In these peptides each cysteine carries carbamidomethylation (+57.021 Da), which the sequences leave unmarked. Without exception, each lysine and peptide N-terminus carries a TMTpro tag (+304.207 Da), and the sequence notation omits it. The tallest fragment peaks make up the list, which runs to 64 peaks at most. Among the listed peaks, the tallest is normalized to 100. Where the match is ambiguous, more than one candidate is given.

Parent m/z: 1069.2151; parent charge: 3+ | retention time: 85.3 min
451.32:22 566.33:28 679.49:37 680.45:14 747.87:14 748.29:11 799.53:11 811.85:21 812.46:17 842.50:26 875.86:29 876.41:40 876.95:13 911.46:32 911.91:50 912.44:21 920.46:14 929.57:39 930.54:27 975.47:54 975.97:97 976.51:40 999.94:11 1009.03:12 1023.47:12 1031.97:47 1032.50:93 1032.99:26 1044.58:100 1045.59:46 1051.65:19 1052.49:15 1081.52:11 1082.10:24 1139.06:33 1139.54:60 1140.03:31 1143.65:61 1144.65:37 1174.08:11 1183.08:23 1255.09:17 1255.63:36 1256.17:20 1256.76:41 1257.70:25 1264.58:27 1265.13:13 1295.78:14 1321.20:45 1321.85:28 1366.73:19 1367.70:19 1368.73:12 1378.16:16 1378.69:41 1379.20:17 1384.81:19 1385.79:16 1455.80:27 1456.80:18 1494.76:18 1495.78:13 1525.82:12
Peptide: FLYAHDDEAQQQAQLVDSYIDK
Reliability: confident, 99%
Competing matches: -
Modifications: only the fixed ones; Molecular formula: C131[13C]14H219N31[15N]4O46; Monoisotopic mass: 3204.6225 Da; Bond coverage: 16 of 21; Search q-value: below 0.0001; Protein's organism: Streptomyces formicae; Measured neutral mass: 3204.623 Da; Order not fixed by the main ion series: F1-A4, H5-D6, D7-E8
Fragment ions: 451.32 y1, 566.33 y2, 679.49 y3, 680.45 y3 iso1, 747.87 b10(2+), 799.53 b4, 811.85 b11(2+), 842.50 y4, 876.41 b12(2+), 911.91 b13(2+), 920.46 y13(2+), 929.57 y5, 930.54 y5 iso1, 975.97 b14(2+), 1032.50 b15(2+), 1044.58 y6, 1045.59 y6 iso1, 1051.65 b6, 1052.49 b6 iso1, 1081.52 b16(2+), 1139.54 b17(2+), 1143.65 y7, 1144.65 y7 iso1, 1255.09 b19-H2O(2+), 1256.76 y8, 1257.70 y8 iso1, 1264.58 b19(2+), 1295.78 b8, 1366.73 b9, 1378.16 b21(2+) or y21(2+), 1384.81 y9, 1385.79 y9 iso1, 1455.80 y10, 1456.80 y10 iso1, 1494.76 b10, 1495.78 b10 iso1

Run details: The sample was taken from Streptomyces formicae. The sample: material: whole-cell biomass; medium: SFM agar; time: 5 days growth. The protease here was trypsin. MS2 spectra: CID, acquired on Orbitrap Eclipse. Fragment masses are of low resolution, good to about 0.5 m/z.